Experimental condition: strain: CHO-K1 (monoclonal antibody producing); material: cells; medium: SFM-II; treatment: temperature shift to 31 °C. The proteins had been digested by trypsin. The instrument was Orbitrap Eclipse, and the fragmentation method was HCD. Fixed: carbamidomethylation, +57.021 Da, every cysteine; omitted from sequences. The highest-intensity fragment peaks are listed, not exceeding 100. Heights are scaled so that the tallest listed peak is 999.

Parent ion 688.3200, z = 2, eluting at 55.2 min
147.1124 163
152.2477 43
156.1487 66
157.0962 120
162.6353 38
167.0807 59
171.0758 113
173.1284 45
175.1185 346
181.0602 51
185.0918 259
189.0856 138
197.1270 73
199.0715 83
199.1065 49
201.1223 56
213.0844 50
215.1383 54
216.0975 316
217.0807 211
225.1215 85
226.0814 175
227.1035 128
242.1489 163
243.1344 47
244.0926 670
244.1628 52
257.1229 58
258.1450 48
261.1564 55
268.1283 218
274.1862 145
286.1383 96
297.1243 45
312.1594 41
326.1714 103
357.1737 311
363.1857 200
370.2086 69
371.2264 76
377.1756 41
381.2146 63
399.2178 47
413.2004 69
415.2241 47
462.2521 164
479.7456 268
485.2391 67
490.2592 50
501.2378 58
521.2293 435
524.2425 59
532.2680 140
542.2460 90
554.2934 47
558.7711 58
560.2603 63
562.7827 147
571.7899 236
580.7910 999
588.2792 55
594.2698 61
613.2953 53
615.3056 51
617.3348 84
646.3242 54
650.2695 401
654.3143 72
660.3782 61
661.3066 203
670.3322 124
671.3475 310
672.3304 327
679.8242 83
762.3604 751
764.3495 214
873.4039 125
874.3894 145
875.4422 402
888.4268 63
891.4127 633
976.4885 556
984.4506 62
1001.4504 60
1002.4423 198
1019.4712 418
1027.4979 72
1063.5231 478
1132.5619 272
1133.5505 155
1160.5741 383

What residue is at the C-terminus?
The residue is arginine (R).

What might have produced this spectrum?
NELQQLEGSSDR
Confidence in the match: 0.99

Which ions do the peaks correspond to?
175.1185 → y1+
216.0975 → a2+
226.0814 → b2-H2O+
244.0926 → b2+
357.1737 → b3+
370.2086 → internal LQQ
377.1756 → y3+
485.2391 → b4+
501.2378 → y9-H2O++
521.2293 → y5+
613.2953 → b5+
650.2695 → y6+
873.4039 → y8-H2O+
874.3894 → y8-NH3+
891.4127 → y8+
1001.4504 → y9-H2O+
1002.4423 → y9-NH3+
1019.4712 → y9+
1132.5619 → y10+
Apparently also in the isolation window: TDPSTLTEEEVR/2 at m/z 688.83, with b2+ 217.0807, y2+ 274.1862, y4+ 532.2680, y6+ 762.3604, y7+ 875.4422, y8+ 976.4885, y9+ 1063.5231, y10+ 1160.5741